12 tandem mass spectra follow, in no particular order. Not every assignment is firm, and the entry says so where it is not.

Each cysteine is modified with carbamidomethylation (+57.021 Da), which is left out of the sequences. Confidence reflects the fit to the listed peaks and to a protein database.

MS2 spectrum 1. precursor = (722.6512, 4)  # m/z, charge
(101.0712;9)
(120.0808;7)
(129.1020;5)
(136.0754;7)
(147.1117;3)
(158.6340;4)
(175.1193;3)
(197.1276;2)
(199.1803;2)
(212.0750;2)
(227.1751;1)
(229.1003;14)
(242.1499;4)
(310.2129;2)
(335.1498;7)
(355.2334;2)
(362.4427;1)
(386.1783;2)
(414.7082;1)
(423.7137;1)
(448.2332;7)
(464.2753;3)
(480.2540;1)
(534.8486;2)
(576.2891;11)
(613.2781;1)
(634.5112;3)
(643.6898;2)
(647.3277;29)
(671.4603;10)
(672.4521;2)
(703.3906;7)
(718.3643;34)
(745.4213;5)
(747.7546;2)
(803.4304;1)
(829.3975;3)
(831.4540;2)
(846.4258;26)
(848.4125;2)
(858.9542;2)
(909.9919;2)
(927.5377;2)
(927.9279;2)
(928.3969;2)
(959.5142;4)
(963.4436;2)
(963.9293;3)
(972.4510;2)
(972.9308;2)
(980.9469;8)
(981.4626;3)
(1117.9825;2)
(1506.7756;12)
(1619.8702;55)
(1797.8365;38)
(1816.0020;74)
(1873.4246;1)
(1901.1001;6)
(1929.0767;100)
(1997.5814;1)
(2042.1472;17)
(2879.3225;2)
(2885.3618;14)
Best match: KISASLQSQSPEHLLPVLIQAAQLCR (0.90)
Modified residues: only the fixed ones; Matched intensity: 70%; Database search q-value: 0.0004; From protein: Signal recognition particle subunit SRP72 (SRP72, O76094); Species: Homo sapiens; Residues the ladder does not order: K1-L14
Ion assignments:
101.07: Q immonium
175.12: y_1
197.13: PV internal
199.18: LL-CO internal
227.18: LL internal
242.15: LQ internal
310.21: LPV internal
335.15: y_2
355.23: LIQ internal
423.71: y_7++
448.23: y_3
480.25: y_8++
576.29: y_4
643.69: b_18+++
647.33: y_5
718.36: y_6
747.75: b_21+++
829.40: y_7-NH3
846.43: y_7
858.95: b_16++
959.51: y_8
1506.78: b_14
1619.87: b_15
1816.00: b_17
1929.08: b_18
2042.15: b_19

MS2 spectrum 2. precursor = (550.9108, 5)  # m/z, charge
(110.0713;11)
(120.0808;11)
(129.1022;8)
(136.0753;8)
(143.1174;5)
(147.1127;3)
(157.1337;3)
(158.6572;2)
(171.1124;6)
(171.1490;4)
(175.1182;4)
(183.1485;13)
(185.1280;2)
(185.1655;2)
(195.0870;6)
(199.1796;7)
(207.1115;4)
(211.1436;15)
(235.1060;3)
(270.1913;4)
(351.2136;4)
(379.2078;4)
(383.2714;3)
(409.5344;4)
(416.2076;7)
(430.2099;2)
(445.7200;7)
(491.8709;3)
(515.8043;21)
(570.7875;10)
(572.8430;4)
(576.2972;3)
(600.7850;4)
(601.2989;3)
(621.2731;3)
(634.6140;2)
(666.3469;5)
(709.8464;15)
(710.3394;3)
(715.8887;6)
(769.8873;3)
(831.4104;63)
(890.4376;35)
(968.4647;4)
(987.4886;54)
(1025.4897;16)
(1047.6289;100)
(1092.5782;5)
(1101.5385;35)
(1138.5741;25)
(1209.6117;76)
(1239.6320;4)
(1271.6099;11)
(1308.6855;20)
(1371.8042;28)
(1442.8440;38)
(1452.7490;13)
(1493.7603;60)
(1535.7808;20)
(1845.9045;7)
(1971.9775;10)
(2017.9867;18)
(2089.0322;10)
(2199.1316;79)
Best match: LRLPPEKVNPLGGAVALGHPLGCTGAR (0.99)
Modified residues: only the fixed ones; Matched intensity: 56%; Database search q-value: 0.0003; From protein: 3-ketoacyl-CoA thiolase, peroxisomal (ACAA1, P09110); Species: Homo sapiens; Residues the ladder does not order: L1-R2, P4-N9, P20-L21, G22-A26
Ion assignments:
110.07: H immonium
143.12: LG-CO internal
157.13: AL-CO internal
171.11: LG internal
175.12: y_1
183.15: LP-CO internal
185.13: AL internal
195.09: GH internal
211.14: LP internal
270.19: b_2
379.21: ALGH internal
383.27: b_3
416.21: y_8++
515.80: b_9-NH3++
572.84: b_10++
621.27: y_6
831.41: y_8
968.46: y_9
1025.49: y_10
1047.63: b_9
1138.57: y_11
1209.61: y_12
1308.69: y_13
1371.80: b_13
1442.84: b_14
1493.76: y_16

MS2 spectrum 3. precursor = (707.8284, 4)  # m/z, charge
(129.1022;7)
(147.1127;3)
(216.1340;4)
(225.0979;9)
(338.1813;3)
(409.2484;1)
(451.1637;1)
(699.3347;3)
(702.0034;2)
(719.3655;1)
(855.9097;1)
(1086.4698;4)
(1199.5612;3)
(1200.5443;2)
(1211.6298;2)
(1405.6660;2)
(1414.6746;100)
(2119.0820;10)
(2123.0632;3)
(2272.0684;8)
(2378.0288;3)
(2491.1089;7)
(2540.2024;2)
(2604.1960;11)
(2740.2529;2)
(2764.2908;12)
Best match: SHLLNCCPHDVLSGTRM(ox)DLGECLK (0.90)
Modified residues: oxidation on M17; Matched intensity: 22%; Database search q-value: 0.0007; From protein: Putative RNA-binding protein Luc7-like 2 (LUC7L2, Q9Y383); Species: Homo sapiens; Residues the ladder does not order: S1-H2, N5-L23
Ion assignments:
129.10: y_1-H2O
147.11: y_1
225.10: b_2
338.18: b_3
2378.03: y_20
2491.11: y_21
2540.20: y_22-CH4SO
2604.20: y_22

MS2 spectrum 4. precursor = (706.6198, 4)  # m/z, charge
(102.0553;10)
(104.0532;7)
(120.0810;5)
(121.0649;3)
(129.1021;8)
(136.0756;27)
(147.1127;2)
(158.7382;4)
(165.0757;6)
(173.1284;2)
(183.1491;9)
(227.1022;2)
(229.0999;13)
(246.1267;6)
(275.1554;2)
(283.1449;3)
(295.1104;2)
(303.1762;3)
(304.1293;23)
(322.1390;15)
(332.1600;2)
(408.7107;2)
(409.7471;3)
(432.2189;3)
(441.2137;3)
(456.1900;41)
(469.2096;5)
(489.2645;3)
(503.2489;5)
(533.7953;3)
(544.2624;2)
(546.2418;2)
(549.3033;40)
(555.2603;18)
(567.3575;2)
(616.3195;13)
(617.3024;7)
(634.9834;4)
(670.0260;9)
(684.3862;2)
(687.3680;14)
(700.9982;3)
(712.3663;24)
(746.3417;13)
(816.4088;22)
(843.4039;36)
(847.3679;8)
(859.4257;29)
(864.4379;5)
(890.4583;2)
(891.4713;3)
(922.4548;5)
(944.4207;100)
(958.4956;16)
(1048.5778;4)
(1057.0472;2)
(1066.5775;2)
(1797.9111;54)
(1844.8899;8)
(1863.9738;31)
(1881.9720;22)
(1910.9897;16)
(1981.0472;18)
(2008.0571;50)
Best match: SGKTELAEPIAIRPTSETVMYPAYAK (0.90)
Modified residues: none; Matched intensity: 52%; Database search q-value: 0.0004; From protein: Bifunctional glutamate/proline--tRNA ligase (EPRS1, P07814); Species: Homo sapiens; Residues the ladder does not order: S1-E5, A11-T18, P22-A25
Ion assignments:
102.06: E immonium
104.05: M immonium
129.10: y_1-H2O
136.08: Y immonium
147.11: y_1
227.10: EP internal
275.16: y_5++
295.11: MY internal
332.16: YPA internal
408.71: b_8++
503.25: b_5
549.30: y_5
616.32: b_6
670.03: y_18+++
687.37: b_7
712.37: y_6
816.41: b_8
843.40: y_7
890.46: y_16-H2O++
1797.91: y_16
1863.97: b_18-H2O
1881.97: b_18
1910.99: y_17
1981.05: b_19
2008.06: y_18

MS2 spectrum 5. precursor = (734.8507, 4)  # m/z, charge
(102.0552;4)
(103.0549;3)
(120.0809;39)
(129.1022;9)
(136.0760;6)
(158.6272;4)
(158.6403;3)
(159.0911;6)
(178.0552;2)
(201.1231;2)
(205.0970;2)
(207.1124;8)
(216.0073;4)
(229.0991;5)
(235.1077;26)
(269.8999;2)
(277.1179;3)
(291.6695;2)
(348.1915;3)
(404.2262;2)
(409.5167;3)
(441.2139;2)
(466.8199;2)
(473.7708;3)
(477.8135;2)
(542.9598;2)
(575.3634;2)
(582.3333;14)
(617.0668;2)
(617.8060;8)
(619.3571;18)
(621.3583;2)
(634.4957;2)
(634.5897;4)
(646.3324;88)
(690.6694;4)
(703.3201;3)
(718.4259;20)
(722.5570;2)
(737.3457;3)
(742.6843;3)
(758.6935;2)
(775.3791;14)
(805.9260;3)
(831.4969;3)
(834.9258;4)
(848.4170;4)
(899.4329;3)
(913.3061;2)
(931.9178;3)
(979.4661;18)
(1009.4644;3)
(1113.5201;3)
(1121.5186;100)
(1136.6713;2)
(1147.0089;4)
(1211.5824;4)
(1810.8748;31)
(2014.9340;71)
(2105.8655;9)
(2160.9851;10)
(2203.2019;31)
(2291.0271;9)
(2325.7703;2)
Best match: RVTYVVLDEADRMFDM(ox)GFEPQVM(ox)R (0.80); RVTYVVLDEADRM(ox)FDMGFEPQVM(ox)R (0.10)
From protein: Probable ATP-dependent RNA helicase DDX46 (DDX46, Q7L014); Species: Homo sapiens
Ion assignments (best match):
102.06: E immonium
120.08: b_2-NH3++
136.08: Y immonium
201.12: VT internal
205.10: GF internal
277.12: FE internal
473.77: b_8++
582.33: y_5-CH4SO
619.36: b_5
646.33: y_5
718.43: b_6
775.38: y_6
831.50: b_7
848.42: b_14++
979.47: y_8
1810.87: b_15
2014.93: b_17
2105.87: y_17
2291.03: b_19

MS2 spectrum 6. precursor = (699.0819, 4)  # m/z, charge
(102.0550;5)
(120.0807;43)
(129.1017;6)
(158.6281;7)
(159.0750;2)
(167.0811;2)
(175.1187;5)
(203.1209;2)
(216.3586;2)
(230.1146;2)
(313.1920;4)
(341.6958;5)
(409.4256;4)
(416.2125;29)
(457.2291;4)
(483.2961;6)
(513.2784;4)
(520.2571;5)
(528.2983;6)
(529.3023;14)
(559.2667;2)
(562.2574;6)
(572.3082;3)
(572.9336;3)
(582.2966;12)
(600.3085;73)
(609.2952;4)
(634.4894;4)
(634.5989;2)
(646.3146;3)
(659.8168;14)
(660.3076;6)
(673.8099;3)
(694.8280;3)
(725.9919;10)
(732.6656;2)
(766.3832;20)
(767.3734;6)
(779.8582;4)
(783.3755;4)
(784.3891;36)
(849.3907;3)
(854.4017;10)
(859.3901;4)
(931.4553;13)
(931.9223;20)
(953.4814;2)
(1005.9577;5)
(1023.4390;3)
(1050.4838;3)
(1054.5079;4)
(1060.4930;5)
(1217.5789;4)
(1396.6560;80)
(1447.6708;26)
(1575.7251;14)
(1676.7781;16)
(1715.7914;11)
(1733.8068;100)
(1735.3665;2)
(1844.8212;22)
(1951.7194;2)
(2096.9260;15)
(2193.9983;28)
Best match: RAPSTSPSFEGTQETYTVAHEENVR (0.99)
Modified residues: none; Matched intensity: 71%; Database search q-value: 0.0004; From protein: MAPK regulated corepressor interacting protein 2 (MCRIP2, Q9BUT9); Species: Homo sapiens; Residues the ladder does not order: R1-T5, E21-V24
Ion assignments:
102.06: E immonium
120.08: F immonium
159.08: GT internal
175.12: y_1
457.23: b_9-H2O++
513.28: b_5
559.27: b_11++
572.31: a_6
582.30: b_6-H2O
600.31: b_6
609.30: y_10++
646.31: y_5
659.82: y_11++
673.81: b_13++
694.83: precursor-NH3++++
766.38: b_8-H2O
767.37: b_8-NH3
779.86: b_15-H2O++
783.38: y_6
784.39: b_8
854.40: y_7
931.46: b_9
931.92: y_16++
953.48: y_8
1005.96: b_19++
1054.51: y_9
1060.49: b_10
1217.58: y_10
1447.67: y_12
1575.73: y_13
1676.78: y_14
1715.79: y_15-H2O
1733.81: y_15
1844.82: y_16-H2O
2096.93: y_18
2194.00: y_19

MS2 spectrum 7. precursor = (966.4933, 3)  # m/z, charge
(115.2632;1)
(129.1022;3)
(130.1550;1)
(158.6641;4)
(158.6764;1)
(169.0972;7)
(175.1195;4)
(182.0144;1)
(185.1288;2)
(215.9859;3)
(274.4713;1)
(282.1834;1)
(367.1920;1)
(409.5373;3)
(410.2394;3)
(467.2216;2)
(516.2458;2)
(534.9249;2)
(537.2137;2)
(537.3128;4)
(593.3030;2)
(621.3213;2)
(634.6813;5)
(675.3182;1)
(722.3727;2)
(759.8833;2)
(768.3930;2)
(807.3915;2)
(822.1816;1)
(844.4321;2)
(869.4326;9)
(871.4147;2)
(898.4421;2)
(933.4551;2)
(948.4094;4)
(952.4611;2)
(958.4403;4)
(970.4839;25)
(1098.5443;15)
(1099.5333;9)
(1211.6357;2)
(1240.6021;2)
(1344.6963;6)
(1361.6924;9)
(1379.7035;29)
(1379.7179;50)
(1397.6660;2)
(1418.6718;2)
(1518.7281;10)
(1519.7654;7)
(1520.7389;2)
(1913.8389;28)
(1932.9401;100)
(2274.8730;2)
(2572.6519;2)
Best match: ALGEANGVWKYDLTPAIQTTSTLYER (0.90)
Modified residues: none; Matched intensity: 30%; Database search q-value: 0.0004; From protein: Transmembrane protein 214 (TMEM214, Q6NUQ4); Species: Homo sapiens; Residues the ladder does not order: A1-L2, G3-W9, K10-T14, P15-A16, S21-L23, Y24-E25
Ion assignments:
175.12: y_1
185.13: b_2
282.18: PAI internal
410.24: PAIQ internal
467.22: y_3
759.88: b_14++
768.39: y_6
869.43: y_7
898.44: b_9
970.48: y_8
1098.54: y_9
1211.64: y_10
1379.72: y_12

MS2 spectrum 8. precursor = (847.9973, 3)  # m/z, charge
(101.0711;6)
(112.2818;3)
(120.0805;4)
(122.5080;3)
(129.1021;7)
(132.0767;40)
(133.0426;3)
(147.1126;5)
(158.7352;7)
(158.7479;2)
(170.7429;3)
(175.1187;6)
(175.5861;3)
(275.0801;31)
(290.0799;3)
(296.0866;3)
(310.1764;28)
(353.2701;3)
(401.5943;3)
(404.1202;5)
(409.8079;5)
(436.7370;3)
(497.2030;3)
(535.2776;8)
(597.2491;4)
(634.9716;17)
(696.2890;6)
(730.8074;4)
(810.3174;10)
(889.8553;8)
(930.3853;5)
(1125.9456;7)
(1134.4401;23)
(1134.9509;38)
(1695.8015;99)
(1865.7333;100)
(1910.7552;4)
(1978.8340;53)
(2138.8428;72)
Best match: NCECLSCIDCGKDFWGDDYK (0.90)
Modified residues: only the fixed ones; Matched intensity: 62%; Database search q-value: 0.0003; From protein: Cell growth-regulating nucleolar protein (LYAR, Q9NX58); Species: Homo sapiens; Residues the ladder does not order: N1-C2, C7-D13, F14-W15, G16-D18
Ion assignments:
120.08: F immonium
129.10: y_1-H2O
133.04: C(cam) immonium
147.11: y_1
275.08: b_2
290.08: CE internal
310.18: y_2
404.12: b_3
597.25: y_5
889.86: y_14++
930.39: y_7
1125.95: y_18-NH3++
1134.44: y_18++
1134.95: y_18++ isotope
1865.73: y_15
1978.83: y_16
2138.84: y_17

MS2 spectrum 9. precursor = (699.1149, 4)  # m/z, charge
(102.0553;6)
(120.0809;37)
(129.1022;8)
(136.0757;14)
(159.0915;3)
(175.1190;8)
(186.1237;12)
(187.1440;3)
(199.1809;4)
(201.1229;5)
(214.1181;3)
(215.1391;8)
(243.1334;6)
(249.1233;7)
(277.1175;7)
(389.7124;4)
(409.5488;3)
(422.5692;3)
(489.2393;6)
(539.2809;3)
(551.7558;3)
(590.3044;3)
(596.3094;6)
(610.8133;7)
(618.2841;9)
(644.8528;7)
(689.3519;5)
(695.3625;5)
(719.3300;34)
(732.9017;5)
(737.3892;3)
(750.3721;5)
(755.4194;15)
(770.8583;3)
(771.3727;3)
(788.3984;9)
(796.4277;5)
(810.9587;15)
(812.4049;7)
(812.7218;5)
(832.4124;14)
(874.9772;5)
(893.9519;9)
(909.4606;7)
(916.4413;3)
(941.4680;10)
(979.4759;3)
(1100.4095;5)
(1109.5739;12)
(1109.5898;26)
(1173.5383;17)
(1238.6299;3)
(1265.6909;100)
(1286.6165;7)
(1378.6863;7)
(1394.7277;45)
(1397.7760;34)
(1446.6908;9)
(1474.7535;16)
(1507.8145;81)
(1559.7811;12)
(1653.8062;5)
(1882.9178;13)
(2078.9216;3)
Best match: LPDNVTFEEGALIEPLSVGIHACRR (0.90)
Modified residues: only the fixed ones; Matched intensity: 51%; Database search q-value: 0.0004; From protein: Sorbitol dehydrogenase (SORD, Q00796); Species: Homo sapiens; Residues the ladder does not order: L1-V5, T6-E8, G10-A11, P15-R24
Ion assignments:
102.06: E immonium
120.08: F immonium
175.12: y_1
186.12: NV-CO internal
201.12: VT internal
214.12: NV internal
215.14: IE-CO internal
243.13: IE internal
249.12: TF internal
277.12: FE internal
422.57: y_11+++
539.28: b_5
689.35: y_12-NH3++
810.96: y_14++
874.98: y_16++
916.44: b_8
1173.54: b_11
1265.69: y_11
1286.62: b_12
1394.73: y_12
1507.81: y_13

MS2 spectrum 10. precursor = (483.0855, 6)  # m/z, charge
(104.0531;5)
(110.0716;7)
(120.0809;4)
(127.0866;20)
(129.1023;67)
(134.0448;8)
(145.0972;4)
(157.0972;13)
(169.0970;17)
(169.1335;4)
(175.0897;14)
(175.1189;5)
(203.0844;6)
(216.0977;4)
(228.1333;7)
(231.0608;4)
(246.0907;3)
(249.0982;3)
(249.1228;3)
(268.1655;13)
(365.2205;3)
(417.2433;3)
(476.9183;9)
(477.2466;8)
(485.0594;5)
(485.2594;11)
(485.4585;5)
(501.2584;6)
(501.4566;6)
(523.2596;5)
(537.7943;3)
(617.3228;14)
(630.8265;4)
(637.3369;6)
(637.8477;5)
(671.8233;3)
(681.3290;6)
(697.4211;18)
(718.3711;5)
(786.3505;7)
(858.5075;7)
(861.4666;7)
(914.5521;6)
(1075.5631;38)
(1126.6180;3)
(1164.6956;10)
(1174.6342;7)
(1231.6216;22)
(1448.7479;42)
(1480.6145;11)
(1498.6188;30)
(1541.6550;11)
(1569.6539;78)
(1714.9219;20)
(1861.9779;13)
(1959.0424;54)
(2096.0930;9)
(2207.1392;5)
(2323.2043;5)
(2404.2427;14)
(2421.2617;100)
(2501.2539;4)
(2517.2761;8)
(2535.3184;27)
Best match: GVAMNPVEHPFGGGNHQHIGKPSTIRR (0.90)
Modified residues: none; Matched intensity: 46%; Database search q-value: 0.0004; From protein: Large ribosomal subunit protein uL2 (RPL8, P62917); Species: Homo sapiens; Residues the ladder does not order: G1-V2, P6-E8, G12-Q17, H18-I19, G20-K21, P22-R26
Ion assignments:
104.05: M immonium
110.07: H immonium
120.08: F immonium
129.10: a_2
157.10: b_2
175.09: AM-CO internal
175.12: y_1
203.08: AM internal
228.13: b_3
246.09: MN internal
365.22: y_6++
914.55: y_8
1164.70: y_10
1714.92: y_16
1861.98: y_17
1959.04: y_18
2096.09: y_19
2207.14: y_20-H2O
2404.24: y_22-NH3
2421.26: y_22
2517.28: y_23-H2O
2535.32: y_23

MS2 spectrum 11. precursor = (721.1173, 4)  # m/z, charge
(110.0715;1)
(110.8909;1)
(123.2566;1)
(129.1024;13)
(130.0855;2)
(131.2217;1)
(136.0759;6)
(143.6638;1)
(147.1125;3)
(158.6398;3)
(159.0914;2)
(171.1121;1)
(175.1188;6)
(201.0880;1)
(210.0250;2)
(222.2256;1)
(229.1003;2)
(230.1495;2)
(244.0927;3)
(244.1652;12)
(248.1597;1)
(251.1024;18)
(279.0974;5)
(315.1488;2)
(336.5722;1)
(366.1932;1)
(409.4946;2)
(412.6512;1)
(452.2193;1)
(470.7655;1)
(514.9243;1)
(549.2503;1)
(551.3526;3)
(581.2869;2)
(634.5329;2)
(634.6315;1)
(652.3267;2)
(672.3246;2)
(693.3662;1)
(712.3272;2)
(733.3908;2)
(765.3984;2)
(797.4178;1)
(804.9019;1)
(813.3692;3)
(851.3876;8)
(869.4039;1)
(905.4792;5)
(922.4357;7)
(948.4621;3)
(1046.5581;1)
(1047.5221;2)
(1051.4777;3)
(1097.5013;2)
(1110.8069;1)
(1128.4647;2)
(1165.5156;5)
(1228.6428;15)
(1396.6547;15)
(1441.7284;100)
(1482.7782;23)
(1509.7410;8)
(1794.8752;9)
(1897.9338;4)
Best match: KTFPTVNPTTGEVIGHVAEGDRADVDR (0.90)
Modified residues: none; Matched intensity: 15%; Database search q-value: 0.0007; From protein: Aldehyde dehydrogenase X, mitochondrial (ALDH1B1, P30837); Species: Homo sapiens; Residues the ladder does not order: K1-T2, F3-N7, P8-T9, G11-E12, G15-E19, G20-D21, R22-D26
Ion assignments:
110.07: H immonium
175.12: y_1
230.15: b_2
366.19: y_6++
452.22: y_8++
804.90: y_15++
948.46: y_18++
1047.52: y_20++
1396.65: y_13
1509.74: y_14
1794.88: y_17

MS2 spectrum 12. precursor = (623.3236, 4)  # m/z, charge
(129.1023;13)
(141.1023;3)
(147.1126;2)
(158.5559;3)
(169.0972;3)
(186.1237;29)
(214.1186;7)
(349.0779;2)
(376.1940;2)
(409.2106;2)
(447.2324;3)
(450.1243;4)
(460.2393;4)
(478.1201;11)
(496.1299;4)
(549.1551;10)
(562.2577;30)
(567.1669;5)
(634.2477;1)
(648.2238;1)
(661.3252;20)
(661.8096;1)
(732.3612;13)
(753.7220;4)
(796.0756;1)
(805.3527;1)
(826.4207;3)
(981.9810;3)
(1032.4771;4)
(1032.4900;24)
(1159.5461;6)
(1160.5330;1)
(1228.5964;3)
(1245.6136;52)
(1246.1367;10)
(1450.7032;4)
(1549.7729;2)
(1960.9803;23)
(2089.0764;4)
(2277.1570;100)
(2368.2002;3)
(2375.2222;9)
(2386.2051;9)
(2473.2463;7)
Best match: NVSTKPSNIVKYPEKESEPSEK (0.90)
Modified residues: none; Matched intensity: 44%; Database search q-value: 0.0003; From protein: E3 ubiquitin-protein ligase RBBP6 (RBBP6, Q7Z6E9); Species: Homo sapiens; Residues the ladder does not order: N1-V2, S3-T4, P6-I9, P13-K15, E16-E18, P19-E21
Ion assignments:
129.10: y_1-H2O
147.11: y_1
186.12: a_2
214.12: b_2
460.24: y_4
661.81: y_11++
805.35: y_7
1159.55: y_10
1450.70: y_12
1549.77: y_13
1960.98: y_17
2089.08: y_18
2277.16: y_20

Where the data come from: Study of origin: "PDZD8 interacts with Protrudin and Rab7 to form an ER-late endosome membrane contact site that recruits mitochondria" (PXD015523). Origin (species): Homo sapiens. The study identifies interaction partners of the ER protein PDZD8 and of Protrudin (ZFYVE27) to characterise an ER–late endosome membrane contact site. Endogenous proteins were immunoprecipitated from crosslinked HCT116 cells with anti-PDZD8 or anti-Protrudin antibodies, or without antibody as control, in three biological replicates each, and analysed by label-free mass spectrometry. Protease used: trypsin. The instrument used was Q Exactive Plus. Fragment peaks have been charge-reduced to 1+ wherever their charge could be determined.